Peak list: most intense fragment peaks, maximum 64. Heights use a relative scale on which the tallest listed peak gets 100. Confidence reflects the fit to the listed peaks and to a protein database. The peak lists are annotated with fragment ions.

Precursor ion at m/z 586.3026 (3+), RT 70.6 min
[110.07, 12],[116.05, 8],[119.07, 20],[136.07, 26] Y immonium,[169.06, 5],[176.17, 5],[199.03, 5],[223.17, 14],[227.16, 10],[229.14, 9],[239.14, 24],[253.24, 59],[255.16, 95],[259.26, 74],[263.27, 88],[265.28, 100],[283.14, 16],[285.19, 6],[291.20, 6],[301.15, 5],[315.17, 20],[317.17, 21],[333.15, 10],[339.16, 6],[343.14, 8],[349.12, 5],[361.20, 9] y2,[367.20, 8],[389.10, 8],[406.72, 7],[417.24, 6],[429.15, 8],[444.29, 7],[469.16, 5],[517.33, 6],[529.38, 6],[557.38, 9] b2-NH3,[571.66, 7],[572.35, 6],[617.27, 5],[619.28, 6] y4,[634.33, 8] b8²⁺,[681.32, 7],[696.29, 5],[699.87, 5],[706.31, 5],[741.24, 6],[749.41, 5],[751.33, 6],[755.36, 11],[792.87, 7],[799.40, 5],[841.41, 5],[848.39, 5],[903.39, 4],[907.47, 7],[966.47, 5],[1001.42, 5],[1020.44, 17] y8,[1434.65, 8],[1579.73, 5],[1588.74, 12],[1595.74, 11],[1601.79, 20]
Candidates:
- [+304.2071]-RLYGTNEEEWR, 90%
Backbone bonds with an ion: 4 of 10
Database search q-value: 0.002
From protein: Cathepsin L (LOC100768693, G3INC5)
Protein positions: 38-48
Organism: Cricetulus griseus
Precursor neutral mass: 1755.886 Da

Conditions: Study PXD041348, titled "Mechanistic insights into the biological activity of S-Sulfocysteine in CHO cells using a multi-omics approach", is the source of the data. Sample organism: Cricetulus griseus. Sample details: run type: fraction series; strain: CHO-K1 GS; material: cells; extract: tryptic peptides, high pH reversed-phase fraction; fraction: fraction 2. Proteins were digested with trypsin. The instrument was timsTOF Pro.